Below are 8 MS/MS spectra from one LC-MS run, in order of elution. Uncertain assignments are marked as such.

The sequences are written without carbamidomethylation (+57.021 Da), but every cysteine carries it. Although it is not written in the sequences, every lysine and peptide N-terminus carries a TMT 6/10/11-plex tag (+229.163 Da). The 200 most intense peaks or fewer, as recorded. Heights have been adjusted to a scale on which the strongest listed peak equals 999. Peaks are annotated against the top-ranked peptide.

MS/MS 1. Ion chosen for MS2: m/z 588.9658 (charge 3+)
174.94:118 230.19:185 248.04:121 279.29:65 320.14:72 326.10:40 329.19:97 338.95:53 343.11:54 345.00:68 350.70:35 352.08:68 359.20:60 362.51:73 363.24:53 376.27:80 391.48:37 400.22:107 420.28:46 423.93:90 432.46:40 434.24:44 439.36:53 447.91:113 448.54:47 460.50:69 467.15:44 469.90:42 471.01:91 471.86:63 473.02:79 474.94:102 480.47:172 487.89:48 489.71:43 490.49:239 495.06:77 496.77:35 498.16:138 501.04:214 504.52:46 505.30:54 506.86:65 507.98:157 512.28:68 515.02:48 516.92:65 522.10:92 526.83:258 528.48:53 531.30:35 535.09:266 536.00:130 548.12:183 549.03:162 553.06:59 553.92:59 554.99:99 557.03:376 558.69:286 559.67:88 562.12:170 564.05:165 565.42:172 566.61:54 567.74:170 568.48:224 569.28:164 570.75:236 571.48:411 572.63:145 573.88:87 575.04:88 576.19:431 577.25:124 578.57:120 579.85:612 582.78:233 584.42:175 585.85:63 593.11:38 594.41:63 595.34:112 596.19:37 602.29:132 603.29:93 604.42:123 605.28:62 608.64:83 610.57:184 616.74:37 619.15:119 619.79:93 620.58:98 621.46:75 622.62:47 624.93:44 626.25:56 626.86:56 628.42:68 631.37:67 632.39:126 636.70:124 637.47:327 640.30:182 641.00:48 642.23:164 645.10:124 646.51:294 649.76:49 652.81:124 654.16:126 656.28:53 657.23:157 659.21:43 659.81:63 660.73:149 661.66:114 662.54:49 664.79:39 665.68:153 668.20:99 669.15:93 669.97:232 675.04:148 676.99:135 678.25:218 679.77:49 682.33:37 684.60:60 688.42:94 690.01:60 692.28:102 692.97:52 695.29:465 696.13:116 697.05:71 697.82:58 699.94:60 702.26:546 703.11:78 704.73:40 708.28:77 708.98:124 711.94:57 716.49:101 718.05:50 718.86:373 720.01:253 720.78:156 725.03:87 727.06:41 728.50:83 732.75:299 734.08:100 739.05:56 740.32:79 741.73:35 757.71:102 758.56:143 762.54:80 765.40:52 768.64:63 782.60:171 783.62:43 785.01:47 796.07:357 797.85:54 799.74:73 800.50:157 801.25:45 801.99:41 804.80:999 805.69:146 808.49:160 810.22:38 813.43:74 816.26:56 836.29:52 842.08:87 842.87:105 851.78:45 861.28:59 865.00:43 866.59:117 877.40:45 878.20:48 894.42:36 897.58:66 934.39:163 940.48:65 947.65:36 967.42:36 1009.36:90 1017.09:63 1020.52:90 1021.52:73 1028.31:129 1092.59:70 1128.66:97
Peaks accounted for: y1+ = 174.94; y3+ = 329.19; y7++ = 400.22; y13++ = 732.75; b4+ = 695.29; b5+ = 808.49; b11++ = 718.86; b13++ = 796.07; b4+ M+1 = 696.13
First choice: AFSCISACGPRPGR
Assignment confidence: near certain, 98%
Alternatives: none found
Order not shown by the fragments: F2-C4, S6-A7, C8-R11, P12-G13

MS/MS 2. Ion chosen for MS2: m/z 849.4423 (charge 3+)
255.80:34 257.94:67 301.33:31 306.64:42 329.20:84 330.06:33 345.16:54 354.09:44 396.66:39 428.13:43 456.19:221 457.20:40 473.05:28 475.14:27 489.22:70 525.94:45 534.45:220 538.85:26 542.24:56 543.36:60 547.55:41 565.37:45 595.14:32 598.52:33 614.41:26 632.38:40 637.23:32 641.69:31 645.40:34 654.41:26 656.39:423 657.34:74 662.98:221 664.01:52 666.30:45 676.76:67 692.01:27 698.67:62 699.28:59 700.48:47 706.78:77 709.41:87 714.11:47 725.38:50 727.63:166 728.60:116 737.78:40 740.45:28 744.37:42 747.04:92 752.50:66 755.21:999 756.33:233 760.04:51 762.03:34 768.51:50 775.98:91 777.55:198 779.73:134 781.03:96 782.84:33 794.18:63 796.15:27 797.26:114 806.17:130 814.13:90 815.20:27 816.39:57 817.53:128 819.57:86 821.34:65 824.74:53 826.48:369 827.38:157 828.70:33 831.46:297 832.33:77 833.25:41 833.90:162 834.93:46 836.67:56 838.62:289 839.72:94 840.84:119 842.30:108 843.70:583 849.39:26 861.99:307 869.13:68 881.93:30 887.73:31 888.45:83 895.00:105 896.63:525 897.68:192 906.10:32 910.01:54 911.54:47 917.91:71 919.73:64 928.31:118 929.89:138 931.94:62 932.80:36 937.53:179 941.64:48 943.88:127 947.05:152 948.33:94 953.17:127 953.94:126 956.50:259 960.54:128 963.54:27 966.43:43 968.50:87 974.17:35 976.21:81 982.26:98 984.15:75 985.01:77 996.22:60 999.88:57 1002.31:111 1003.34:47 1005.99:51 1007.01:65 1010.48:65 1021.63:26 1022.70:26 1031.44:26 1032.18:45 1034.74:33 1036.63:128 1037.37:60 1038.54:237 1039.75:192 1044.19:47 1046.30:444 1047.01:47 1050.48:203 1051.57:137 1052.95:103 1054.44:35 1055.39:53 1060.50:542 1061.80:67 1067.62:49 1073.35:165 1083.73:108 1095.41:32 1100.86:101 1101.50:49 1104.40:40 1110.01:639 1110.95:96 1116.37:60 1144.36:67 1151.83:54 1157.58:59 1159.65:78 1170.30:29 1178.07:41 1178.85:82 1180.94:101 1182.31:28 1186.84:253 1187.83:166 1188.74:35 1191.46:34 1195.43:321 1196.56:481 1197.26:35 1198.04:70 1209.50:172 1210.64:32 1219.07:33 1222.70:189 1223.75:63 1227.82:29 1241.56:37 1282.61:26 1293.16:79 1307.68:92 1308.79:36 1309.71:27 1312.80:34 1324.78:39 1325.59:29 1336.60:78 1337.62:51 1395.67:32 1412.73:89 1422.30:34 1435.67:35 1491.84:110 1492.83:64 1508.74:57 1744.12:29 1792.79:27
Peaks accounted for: y4+ = 456.19; y6+ = 699.28; y10++ = 534.45; y12++ = 662.98; y14+ = 1508.74; y14++ = 755.21; y16++ = 896.63; y20++ = 1060.50; y21++ = 1110.01; b1+ = 329.20; b3+ = 542.24; b5+ = 656.39; b8+ = 1038.54; b10+ = 1222.70; b18++ = 1046.30; b21++ = 1186.84; y10-NH3+ = 1050.48; y11-H2O+ = 1209.50; parent-H2O+++ = 843.70; y4+ M+1 = 457.20; b5+ M+1 = 657.34; y10-NH3+ M+1 = 1051.57; y11-H2O+ M+1 = 1210.64; b10+ M+1 = 1223.75
First choice: VVNGGVPWPSPCPSPSSRPPSR
Assignment confidence: very likely, 90%
Alternatives: none found
Order not shown by the fragments: P7-W8, P9-S10, P11-C12, P13-S16, S17-R18, P19-S21

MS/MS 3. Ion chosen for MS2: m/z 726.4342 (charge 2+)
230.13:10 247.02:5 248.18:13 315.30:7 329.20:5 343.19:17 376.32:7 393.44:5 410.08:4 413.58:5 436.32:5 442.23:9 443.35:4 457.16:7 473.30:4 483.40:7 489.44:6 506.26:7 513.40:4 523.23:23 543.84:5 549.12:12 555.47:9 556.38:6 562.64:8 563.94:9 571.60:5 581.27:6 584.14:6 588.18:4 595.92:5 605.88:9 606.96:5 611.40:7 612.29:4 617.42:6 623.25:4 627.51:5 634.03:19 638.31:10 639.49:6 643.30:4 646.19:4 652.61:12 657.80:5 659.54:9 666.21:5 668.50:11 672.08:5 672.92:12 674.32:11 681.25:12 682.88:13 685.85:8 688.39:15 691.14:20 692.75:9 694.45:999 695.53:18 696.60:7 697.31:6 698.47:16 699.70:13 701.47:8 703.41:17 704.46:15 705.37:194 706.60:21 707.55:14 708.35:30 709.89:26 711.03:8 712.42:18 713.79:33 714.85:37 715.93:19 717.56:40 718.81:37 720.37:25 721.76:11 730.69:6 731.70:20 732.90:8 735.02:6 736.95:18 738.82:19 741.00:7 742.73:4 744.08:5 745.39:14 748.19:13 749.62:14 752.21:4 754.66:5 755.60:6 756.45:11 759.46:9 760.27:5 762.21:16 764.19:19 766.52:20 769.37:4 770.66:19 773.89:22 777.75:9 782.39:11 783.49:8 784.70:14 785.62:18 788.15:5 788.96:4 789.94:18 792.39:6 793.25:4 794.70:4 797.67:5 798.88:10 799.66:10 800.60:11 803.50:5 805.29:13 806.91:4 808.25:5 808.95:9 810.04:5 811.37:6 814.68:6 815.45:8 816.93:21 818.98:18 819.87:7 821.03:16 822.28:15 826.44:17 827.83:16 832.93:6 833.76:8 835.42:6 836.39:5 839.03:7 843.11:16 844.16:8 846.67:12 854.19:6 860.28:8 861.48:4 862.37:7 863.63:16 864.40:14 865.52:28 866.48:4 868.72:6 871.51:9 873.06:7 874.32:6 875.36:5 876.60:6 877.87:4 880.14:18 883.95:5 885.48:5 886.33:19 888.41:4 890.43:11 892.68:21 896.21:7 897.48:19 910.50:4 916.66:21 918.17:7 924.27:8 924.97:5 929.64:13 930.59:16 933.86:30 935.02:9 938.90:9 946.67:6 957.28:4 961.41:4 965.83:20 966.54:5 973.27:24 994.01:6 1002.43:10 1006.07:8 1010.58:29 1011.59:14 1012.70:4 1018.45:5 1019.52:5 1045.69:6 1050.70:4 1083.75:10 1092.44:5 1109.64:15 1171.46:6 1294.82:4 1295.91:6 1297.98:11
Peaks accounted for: y5+ = 523.23; y9+ = 1010.58; parent-H2O++ = 717.56; y9+ M+1 = 1011.59
First choice: LVLLNM(+15.99)PGPPR
Assignment confidence: very likely, 90%
Alternatives: none found
Order not shown by the fragments: L1-V2, L3-M6, P7-R11

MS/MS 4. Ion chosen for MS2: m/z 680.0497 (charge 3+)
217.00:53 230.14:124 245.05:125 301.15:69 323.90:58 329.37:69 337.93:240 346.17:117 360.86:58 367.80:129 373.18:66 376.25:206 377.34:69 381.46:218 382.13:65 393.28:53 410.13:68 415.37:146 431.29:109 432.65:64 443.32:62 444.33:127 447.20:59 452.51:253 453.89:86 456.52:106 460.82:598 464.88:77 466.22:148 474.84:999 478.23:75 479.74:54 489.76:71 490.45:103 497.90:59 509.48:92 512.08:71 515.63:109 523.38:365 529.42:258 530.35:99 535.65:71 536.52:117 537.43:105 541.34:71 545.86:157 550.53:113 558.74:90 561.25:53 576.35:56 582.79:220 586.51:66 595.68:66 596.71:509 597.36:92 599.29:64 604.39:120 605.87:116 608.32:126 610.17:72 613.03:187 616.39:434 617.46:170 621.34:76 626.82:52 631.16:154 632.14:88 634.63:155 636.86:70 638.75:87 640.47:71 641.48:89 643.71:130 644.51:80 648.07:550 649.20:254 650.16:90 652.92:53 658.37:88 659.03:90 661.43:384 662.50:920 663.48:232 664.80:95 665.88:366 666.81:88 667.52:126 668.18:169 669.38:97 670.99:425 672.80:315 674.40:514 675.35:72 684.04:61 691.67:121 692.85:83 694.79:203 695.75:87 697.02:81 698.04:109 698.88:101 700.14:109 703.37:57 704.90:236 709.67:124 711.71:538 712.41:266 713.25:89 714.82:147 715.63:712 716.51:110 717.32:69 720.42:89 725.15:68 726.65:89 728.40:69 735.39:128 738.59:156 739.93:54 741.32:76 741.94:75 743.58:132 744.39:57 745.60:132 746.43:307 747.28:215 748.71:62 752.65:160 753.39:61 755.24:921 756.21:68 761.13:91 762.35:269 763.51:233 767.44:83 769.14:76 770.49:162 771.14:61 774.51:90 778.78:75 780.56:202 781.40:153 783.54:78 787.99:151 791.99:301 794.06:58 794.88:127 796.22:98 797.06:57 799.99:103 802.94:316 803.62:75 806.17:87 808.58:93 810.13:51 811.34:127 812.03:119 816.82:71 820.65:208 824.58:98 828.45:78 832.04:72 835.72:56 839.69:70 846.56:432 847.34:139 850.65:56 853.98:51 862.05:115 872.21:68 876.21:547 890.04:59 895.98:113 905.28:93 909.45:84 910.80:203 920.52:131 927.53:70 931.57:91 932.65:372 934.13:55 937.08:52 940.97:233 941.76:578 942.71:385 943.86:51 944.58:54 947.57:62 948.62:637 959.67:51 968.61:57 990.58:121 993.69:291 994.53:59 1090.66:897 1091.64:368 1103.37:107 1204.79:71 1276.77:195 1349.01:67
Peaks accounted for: y4+ = 529.42; y5+ = 616.39; y6+ = 715.63; y7+ = 846.56; y8+ = 993.69; y9+ = 1090.66; y9++ = 545.86; y10+ = 1276.77; b6+ = 948.62; b6++ = 474.84; b7++ = 523.38; b8++ = 596.71; b9++ = 662.50; b10++ = 711.71; b11++ = 755.24; b12++ = 812.03; b13++ = 876.21; b14++ = 932.65; b6-NH3+ = 931.57; b11-H2O++ = 746.43; y4+ M+1 = 530.35; y5+ M+1 = 617.46; y6+ M+1 = 716.51; y8+ M+1 = 994.53; y9+ M+1 = 1091.64
First choice: ARPHAWPFMVSLQLR
Assignment confidence: near certain, 99%
Alternatives: none found
Order not shown by the fragments: A1-A5

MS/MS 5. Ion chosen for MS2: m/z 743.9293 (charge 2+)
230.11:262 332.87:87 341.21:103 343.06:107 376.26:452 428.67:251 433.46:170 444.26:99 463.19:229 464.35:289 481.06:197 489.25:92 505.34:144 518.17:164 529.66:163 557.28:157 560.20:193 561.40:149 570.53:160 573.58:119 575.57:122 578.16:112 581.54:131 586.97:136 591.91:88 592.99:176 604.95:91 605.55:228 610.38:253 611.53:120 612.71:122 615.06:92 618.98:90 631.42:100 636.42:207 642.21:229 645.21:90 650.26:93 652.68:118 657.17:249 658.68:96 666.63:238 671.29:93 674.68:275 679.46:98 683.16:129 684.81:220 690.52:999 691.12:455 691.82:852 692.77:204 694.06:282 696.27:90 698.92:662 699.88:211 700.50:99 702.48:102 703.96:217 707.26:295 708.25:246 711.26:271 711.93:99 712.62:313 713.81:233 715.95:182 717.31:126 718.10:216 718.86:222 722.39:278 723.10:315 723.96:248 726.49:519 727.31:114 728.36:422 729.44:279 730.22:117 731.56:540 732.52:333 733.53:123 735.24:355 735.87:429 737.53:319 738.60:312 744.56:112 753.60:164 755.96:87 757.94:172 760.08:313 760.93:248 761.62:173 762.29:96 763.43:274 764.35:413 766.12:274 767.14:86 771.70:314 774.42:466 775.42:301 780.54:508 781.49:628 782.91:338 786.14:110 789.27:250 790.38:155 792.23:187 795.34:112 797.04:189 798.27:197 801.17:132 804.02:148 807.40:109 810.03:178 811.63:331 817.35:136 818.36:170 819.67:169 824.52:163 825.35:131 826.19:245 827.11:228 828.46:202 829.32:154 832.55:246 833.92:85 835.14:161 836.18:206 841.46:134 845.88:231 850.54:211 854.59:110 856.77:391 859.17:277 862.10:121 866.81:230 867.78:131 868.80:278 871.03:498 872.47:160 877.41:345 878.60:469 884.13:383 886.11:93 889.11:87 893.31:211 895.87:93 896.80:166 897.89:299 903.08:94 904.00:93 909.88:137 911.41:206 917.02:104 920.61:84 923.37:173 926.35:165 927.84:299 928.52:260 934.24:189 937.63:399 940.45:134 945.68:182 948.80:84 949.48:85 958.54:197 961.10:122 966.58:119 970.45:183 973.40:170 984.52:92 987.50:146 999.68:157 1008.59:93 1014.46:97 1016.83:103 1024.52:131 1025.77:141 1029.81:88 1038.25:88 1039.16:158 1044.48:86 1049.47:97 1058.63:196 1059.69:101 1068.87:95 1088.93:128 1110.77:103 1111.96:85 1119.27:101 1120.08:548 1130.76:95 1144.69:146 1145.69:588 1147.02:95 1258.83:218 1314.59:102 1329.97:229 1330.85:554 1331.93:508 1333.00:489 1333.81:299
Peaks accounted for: y1+ = 376.26; y2+ = 463.19; y3+ = 610.38; y5+ = 780.54; y8+ = 1144.69; b3+ = 560.20; b4+ = 707.26; b5+ = 764.35; b6+ = 877.41; b7+ = 1024.52; parent-H2O++ = 735.24; y3+ M+1 = 611.53
First choice: LGCFGLFSK
Assignment confidence: toss-up, 45%
Alternatives: IGCFGLFSK - toss-up, 45%

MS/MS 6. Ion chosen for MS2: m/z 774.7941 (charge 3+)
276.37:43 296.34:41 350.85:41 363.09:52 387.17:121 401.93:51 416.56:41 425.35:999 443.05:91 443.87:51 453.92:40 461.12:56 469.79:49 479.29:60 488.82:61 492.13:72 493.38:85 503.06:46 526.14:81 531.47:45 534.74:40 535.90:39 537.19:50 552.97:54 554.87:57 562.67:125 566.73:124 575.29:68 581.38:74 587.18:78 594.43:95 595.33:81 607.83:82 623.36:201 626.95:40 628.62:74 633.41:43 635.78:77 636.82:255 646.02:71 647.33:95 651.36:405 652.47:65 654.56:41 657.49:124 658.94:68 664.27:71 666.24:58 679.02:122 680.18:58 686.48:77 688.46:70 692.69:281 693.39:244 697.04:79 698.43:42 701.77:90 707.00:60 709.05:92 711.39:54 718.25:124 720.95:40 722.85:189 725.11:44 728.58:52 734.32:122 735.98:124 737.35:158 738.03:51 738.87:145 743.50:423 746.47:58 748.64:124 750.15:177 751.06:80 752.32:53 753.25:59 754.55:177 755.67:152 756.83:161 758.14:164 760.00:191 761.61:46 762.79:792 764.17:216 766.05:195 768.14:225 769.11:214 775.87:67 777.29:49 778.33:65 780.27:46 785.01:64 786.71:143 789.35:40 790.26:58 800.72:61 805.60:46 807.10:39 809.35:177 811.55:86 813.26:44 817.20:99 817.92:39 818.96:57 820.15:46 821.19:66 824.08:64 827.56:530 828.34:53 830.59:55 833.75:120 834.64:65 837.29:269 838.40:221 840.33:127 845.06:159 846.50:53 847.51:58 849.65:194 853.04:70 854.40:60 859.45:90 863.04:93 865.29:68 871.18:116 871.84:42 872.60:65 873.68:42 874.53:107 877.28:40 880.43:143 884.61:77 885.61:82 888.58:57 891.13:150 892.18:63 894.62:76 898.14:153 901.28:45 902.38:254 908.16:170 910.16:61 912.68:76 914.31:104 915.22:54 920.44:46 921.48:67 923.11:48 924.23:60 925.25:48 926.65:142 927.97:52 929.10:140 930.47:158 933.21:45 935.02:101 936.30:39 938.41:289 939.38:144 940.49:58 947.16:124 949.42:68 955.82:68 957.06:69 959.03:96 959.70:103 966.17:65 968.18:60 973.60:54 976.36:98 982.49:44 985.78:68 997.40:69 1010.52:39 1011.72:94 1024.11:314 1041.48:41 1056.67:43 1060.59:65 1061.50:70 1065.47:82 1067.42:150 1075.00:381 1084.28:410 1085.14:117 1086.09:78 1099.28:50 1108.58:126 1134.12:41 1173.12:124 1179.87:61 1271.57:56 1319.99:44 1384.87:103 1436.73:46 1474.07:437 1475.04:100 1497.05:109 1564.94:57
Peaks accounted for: y7+ = 849.65; y7++ = 425.35; y12+ = 1436.73; b5+ = 985.78; b5++ = 493.38; b7++ = 623.36; b9+ = 1474.07; b9++ = 737.35; b10++ = 766.05; b11++ = 809.35; b15++ = 1075.00; b9+ M+1 = 1475.04
First choice: KADIVFLLDGSINFRR
Assignment confidence: very likely, 95%
Alternatives: none found
Order not shown by the fragments: K1-I4, F6-L7, L8-D9, I12-R15

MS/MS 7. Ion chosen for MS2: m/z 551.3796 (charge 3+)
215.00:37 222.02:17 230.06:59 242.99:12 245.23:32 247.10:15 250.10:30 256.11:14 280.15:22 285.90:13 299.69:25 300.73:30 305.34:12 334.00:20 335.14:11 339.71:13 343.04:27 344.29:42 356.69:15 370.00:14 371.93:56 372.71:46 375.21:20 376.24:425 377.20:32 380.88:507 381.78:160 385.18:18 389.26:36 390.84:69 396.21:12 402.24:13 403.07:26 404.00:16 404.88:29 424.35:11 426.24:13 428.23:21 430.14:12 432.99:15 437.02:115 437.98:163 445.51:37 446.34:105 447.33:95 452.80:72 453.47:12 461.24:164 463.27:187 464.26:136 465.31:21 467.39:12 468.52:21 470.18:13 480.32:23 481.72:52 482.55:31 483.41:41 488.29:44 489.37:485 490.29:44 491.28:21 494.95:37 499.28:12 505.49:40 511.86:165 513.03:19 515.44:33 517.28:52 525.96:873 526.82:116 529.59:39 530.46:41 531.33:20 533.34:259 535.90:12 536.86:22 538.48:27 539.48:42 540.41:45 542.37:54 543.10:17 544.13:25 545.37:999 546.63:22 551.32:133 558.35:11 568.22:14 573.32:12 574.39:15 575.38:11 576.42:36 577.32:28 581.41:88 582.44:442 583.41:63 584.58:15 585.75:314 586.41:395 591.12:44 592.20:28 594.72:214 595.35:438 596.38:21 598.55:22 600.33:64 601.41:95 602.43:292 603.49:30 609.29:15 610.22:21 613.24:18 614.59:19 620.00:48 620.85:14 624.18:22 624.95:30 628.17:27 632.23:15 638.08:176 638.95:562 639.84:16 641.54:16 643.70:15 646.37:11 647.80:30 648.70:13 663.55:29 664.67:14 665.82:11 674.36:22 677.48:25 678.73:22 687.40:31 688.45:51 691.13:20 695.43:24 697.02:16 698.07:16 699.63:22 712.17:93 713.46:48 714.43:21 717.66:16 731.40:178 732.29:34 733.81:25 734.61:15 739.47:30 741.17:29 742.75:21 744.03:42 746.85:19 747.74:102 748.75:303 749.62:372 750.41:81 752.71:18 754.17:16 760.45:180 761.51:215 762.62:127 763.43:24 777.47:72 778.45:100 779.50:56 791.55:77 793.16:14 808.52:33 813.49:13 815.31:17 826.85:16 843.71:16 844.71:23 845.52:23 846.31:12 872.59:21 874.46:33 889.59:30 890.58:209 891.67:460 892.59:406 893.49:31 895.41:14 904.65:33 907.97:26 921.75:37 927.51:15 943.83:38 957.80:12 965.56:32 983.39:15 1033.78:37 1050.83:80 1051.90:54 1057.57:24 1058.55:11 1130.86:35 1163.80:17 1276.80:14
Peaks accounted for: y1+ = 376.24; y2+ = 489.37; y3+ = 602.43; y4+ = 731.40; b4+ = 695.43; b5+ = 808.52; b6+ = 921.75; b6++ = 461.24; b7++ = 525.96; b8++ = 582.44; b9++ = 638.95; b3-NH3+ = 581.41; parent-H2O+++ = 545.37; y1+ M+1 = 377.20; y2+ M+1 = 490.29; y3+ M+1 = 603.49; y4+ M+1 = 732.29
First choice: LRVPLLEILK
Assignment confidence: near certain, 99%
Alternatives: none found
Order not shown by the fragments: L1-P4

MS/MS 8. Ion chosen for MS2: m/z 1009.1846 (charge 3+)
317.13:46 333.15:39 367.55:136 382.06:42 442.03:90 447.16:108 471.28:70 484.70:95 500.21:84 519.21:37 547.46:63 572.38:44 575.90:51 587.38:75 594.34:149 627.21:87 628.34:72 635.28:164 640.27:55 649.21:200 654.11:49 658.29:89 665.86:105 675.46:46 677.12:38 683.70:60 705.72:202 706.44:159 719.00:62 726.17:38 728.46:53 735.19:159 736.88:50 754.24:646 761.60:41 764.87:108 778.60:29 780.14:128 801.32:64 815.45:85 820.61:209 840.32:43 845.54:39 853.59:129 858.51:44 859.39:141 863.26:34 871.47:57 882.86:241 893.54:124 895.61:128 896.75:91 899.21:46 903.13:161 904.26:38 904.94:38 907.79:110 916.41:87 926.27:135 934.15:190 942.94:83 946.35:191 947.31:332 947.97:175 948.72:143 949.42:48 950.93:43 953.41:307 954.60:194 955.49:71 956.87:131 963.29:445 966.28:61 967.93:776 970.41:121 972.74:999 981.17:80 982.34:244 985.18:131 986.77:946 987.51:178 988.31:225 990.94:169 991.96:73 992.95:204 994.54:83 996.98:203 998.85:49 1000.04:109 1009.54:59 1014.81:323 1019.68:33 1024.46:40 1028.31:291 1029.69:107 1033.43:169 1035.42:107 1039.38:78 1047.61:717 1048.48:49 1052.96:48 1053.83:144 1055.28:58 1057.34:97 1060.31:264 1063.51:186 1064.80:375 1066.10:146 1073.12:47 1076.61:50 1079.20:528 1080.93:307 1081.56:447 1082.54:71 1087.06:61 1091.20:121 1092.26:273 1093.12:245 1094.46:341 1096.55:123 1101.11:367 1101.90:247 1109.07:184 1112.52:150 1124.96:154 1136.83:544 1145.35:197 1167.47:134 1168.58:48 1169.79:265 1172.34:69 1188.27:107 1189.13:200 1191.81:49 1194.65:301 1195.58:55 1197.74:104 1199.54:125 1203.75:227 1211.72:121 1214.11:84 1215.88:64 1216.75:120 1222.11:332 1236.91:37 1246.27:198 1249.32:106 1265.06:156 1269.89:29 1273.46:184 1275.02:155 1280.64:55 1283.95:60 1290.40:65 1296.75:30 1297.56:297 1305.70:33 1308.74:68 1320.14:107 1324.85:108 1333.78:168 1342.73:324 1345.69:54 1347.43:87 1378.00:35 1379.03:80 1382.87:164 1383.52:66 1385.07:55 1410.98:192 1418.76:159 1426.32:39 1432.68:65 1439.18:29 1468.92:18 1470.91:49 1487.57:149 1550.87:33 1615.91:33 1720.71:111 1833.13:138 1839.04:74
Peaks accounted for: y3+ = 333.15; y5+ = 594.34; y6+ = 754.24; y7+ = 853.59; y9+ = 1081.56; y10+ = 1194.65; y11+ = 1308.74; y12+ = 1468.92; y12++ = 735.19; y13+ = 1615.91; y16++ = 986.77; b1+ = 587.38; b5+ = 1053.83; b8+ = 1410.98; b10++ = 859.39; b15++ = 1136.83; b16++ = 1216.75; b18++ = 1347.43; b20++ = 1426.32; y8-H2O+ = 949.42; y9-H2O+ = 1063.51; b19++ or a8+ = 1382.87; y9+ M+1 = 1082.54; y10+ M+1 = 1195.58
First choice: KFSTMPFLFCNINNVCNFASR
Assignment confidence: near certain, 99%
Alternatives: none found
Order not shown by the fragments: F2-M5, P6-L8, N17-F18, A19-S20

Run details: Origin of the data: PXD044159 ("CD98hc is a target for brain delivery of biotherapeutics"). The sample analysed here came from Homo sapiens. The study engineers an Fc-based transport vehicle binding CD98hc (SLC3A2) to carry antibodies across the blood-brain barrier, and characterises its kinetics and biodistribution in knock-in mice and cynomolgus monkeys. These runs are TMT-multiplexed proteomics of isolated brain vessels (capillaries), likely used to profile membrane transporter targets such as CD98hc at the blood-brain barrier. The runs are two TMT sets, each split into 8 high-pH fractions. Cleavage enzyme: trypsin. Acquisition details: instrument Orbitrap Fusion, fragmentation CID. The fragment scans are low resolution (about ±0.5 m/z).